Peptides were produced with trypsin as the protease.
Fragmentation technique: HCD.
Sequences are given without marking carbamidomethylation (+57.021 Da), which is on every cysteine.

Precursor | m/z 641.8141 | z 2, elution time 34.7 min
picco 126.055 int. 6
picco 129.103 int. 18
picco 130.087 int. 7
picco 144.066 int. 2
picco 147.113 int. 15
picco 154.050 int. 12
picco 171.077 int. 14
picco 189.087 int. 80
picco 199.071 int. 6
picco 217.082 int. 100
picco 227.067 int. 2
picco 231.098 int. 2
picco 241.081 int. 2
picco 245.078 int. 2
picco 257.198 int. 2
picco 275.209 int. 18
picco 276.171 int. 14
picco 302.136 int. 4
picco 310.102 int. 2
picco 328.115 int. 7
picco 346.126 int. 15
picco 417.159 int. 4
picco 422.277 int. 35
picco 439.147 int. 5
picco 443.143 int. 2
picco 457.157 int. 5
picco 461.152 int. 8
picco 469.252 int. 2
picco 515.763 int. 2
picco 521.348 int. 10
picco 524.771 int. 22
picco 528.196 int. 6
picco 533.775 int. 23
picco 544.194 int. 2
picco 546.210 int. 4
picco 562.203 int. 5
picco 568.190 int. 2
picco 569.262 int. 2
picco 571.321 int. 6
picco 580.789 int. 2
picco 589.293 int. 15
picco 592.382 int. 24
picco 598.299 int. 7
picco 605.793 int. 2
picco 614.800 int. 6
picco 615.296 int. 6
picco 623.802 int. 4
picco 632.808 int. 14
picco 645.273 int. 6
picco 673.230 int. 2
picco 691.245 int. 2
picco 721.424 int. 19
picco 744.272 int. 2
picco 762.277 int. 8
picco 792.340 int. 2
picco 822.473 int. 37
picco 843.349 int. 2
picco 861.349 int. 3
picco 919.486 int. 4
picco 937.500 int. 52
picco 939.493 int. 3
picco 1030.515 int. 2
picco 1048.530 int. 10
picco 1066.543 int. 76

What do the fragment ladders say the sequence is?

The precursor has m/z 641.8141 and charge 2+, which gives a neutral mass of 1281.614 Da.

y ladder from the C-terminus, baseline water + proton = 19.018:
y1 147.113: +128.095 = K
y2 275.209: +128.096 = K
y3 422.277: +147.068 = F
y4 521.348: +99.071 = V
y5 592.382: +71.034 = A
y6 721.424: +129.042 = E
y7 822.473: +101.049 = T
y8 937.500: +115.027 = D
y9 1066.543: +129.043 = E
Gap between the last y ion and the whole peptide (MH+): 216.08 = a gap that could be D + T, or E + S

In the b series, reading runs from the N-terminus and begins at a proton (1.007):
b2 217.082: +216.075 = a gap that could be D + T, or E + S
b3 346.126: +129.044 = E
b4 461.152: +115.026 = D
b5 562.203: +101.051 = T
b6 691.245: +129.042 = E
b7 762.277: +71.032 = A
b8 861.349: +99.072 = V
Last b ion to whole peptide (MH+, less water): 403.26 = a gap, not read here

What the steps support is [216.075 Da]EDTEAVFKK; they leave the rest open.

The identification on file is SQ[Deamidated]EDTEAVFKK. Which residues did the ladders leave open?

216.075 Da is SQ[Deamidated], whose residues add up to 216.075.
Calculated mass 1281.609 Da; observed 1281.614 Da.

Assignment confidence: confident, 99%
Labelled peaks: y1 147.113 | y2 275.209 | y3 422.277 | y4 521.348 | y5 592.382 | y6 721.424 | y7 822.473 | y8 937.500 | y8++ 469.252 | y9 1066.543 | y9++ 533.775 | y10++ 598.299 | b2 217.082 | b3 346.126 | b4 461.152 | b5 562.203 | b6 691.245 | b7 762.277 | b8 861.349 | y1-H2O 129.103 | y1-NH3 130.087 | y2-H2O 257.198 | y8-H2O 919.486 | y9-H2O 1048.530 | y9-H2O++ 524.771 | y10-H2O++ 589.293 | b2-H2O 199.071 | b3-H2O 328.115 | b4-H2O 443.143 | b5-H2O 544.194 | b6-H2O 673.230 | b7-H2O 744.272 | a2 189.087 | precursor-H2O++ 632.808 | internal ED-H2O 227.067 | internal TE 231.098 | internal ED 245.078 | internal FK 276.171 | internal TEA 302.136 | internal DTEA 417.159